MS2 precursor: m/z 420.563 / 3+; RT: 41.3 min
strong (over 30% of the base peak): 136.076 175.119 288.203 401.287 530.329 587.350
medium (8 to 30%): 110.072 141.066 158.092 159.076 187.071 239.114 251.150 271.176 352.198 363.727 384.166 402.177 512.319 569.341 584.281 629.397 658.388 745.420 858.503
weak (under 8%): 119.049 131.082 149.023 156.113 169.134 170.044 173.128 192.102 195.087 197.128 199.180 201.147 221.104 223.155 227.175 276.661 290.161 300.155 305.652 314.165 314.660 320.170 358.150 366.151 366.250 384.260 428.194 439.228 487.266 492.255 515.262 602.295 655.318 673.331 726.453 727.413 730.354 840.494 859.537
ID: YTHLSAGELLR
Certainty: secure
Runners-up: none close
Monoisotopic mass: 1258.6670 Da | Explained intensity: 84% | Bonds covered: 8 of 10 | Protein: UMP-CMP kinase (CMPK1, P30085) | Precursor neutral mass: 1258.667 Da | Order taken from the database: Y1-H3
Annotated peaks: 110.072 -> immonium H | 131.082 -> int(SA-CO) | 136.076 -> immonium Y | 141.066 -> int(SA-H2O) | 158.092 -> y1-NH3 | 159.076 -> int(SA) | 175.119 -> y1 | 187.071 -> int(GE) | 199.180 -> int(LL-CO) | 201.147 -> y3++ | 221.104 -> int(TH-H2O) | 223.155 -> int(HL-CO) | 227.175 -> int(LL) | 239.114 -> int(TH) | 251.150 -> int(HL) | 271.176 -> y2-NH3 | 288.203 -> y2 | 300.155 -> int(GEL) | 352.198 -> int(THL) | 384.166 -> b3-H2O | 384.260 -> y3-NH3 | 401.287 -> y3 | 402.177 -> b3 | 439.228 -> int(THLS) | 487.266 -> a4 | 512.319 -> y4-H2O | 515.262 -> b4 | 530.329 -> y4 | 569.341 -> y5-H2O | 584.281 -> b5-H2O | 587.350 -> y5 | 602.295 -> b5 | 655.318 -> b6-H2O | 658.388 -> y6 | 673.331 -> b6 | 727.413 -> y7-H2O | 730.354 -> b7 | 745.420 -> y7 | 840.494 -> y8-H2O | 858.503 -> y8

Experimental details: Sample species: Homo sapiens. The method of fragmentation was HCD.